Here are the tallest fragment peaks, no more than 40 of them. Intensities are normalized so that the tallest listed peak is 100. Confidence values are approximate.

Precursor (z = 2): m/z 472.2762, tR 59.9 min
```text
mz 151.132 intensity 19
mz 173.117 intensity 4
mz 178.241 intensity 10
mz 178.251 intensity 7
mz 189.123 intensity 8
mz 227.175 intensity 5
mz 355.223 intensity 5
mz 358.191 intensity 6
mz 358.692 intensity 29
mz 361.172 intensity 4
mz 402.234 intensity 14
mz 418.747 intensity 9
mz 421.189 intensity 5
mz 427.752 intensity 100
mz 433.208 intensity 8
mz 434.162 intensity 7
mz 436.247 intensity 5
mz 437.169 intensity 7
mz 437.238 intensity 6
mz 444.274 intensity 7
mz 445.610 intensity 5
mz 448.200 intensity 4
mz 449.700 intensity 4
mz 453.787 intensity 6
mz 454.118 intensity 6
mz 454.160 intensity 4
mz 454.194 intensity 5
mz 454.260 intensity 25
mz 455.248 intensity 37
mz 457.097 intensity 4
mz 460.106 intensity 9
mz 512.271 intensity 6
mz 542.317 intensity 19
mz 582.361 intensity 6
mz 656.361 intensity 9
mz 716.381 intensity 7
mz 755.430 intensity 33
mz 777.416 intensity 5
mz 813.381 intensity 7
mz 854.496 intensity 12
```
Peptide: ILTDVNVVA
Est. probability: 99%
Next best: none found
Molecular formula: C42H74N10O14; Error: -0.8 ppm; Share of listed intensity explained: 21%; Backbone bonds with an ion: 5 of 8; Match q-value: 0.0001; Protein match: Serine/threonine-protein kinase ATR (ATR, Q13535); Protein's organism: Homo sapiens; Observed mass: 942.538 Da; Order not fixed by the main ion series: T3-V5
Peaks accounted for:
189.12  y2
227.18  b2
402.23  y4
542.32  b5
656.36  b6
755.43  b7
854.50  b8

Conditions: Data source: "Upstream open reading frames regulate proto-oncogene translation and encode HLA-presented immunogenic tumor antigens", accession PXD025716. Material from Homo sapiens was analysed. Recorded for this sample: material: CD34-enriched hematopoietic progenitor cells from mobilized blood; clinical group: benign (no hematological malignancy); extract: HLA class I peptides (W6/32 immunoaffinity); method: nano-LC-MS/MS, Orbitrap Fusion Lumos, CID, positive. The peptides under study were measured in the absence of a protease digestion step. Peptides were fragmented with CID.